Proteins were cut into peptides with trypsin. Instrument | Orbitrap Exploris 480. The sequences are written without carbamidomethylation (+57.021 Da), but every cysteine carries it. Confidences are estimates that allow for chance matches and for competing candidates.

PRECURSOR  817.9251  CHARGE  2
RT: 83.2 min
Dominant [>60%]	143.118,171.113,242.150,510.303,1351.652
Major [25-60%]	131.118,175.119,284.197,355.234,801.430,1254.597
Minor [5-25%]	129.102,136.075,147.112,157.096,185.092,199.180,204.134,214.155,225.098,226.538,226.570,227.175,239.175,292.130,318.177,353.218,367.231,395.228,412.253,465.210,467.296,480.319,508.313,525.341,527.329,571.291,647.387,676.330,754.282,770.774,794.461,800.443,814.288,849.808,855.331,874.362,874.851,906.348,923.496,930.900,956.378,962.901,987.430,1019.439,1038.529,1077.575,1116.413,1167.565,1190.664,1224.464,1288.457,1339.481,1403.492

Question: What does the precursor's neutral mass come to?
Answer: 1633.836 Da, which is the difference m/z − 1.00728 multiplied by 2.

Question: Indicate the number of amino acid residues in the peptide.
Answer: The peptide has 14 residues.

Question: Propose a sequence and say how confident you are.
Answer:
1. AVIPSEDEFPYVIR - 99%

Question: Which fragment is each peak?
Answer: 136.08 immonium Y | 143.12 a2 | 171.11 b2 | 175.12 y1 | 284.20 b3 | 647.39 y5 | 676.33 y11 2+ | 794.46 y6 | 923.50 y7 | 1038.53 y8 | 1167.57 y9 | 1254.60 y10 | 1351.65 y11
Another precursor seems to contribute: GILQLLLASHDGDCTTCEM(ox)NGK (3+), giving 147.11 y1 | 204.13 y2 | 318.18 y3 | 412.25 b4 | 465.21 y4 | 525.34 b5 | 754.28 y6 | 855.33 y7 | 956.38 y8 | 1116.41 y9 | 1288.46 y11 | 1403.49 y12